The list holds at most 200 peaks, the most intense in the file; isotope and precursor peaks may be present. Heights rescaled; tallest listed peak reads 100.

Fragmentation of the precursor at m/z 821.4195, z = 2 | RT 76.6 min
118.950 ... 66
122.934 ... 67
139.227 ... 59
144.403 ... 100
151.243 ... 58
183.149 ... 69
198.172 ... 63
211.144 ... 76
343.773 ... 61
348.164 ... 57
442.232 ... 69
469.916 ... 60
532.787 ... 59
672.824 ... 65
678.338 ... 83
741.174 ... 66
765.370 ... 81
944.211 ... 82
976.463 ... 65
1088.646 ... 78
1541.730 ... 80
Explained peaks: b2 at 211.144, b9 at 976.463, a2 at 183.149
Hits:
  LPTGYAMIEGHPDLK (0.60)
Neutral mass: 1640.824 Da

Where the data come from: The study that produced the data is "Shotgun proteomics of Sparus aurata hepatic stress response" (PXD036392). Sample species: Sparus aurata. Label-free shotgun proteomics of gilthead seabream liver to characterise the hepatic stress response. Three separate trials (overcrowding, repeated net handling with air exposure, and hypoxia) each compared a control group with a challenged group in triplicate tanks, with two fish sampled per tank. The protease here was trypsin. Data acquired on Q Exactive.